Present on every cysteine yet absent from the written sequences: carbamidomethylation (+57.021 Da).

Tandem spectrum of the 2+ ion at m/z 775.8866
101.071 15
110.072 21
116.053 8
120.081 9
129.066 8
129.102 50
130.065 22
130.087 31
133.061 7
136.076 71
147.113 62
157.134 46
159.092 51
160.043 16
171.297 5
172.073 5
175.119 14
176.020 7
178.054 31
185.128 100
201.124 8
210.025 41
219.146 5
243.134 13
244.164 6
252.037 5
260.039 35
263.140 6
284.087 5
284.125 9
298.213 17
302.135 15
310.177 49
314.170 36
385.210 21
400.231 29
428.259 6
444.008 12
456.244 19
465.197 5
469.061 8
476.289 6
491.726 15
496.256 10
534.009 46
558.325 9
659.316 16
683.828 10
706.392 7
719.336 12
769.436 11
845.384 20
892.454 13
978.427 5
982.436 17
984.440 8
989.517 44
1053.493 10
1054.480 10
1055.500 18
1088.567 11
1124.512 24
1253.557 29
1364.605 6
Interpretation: IAIEAAHADYWYK, near certain, 99%
Modified residues: none | Elemental formula: C74H103N17O20 | Theoretical neutral mass: 1549.7565 Da | Mass error: +1.4 ppm | Share of listed intensity explained: 58% | Bonds covered: 11 of 12 | Observed mass: 1549.759 Da | Order not fixed by the main ion series: A8-D9
Identified fragments: y1 at 147.113, y2 at 310.177, y3 at 496.256, y4 at 659.316, y6 at 845.384, y7 at 982.436, y7^2 at 491.726, y8 at 1053.493, y9 at 1124.512, y10 at 1253.557, y11^2 at 683.828, y12^2 at 719.336, b2 at 185.128, b3 at 298.213, b7 at 706.392, b9 at 892.454, y1-18 at 129.102, y1-17 at 130.087, a2 at 157.134, int IE at 243.134, int AIE at 314.170, int AIEA at 385.210, imm(H) at 110.072, imm(Y) at 136.076, imm(W) at 159.092

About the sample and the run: The protein sample was treated with trypsin for digestion. Instrument | Orbitrap Fusion. The software merged each recognised isotope cluster into one peak at charge 1.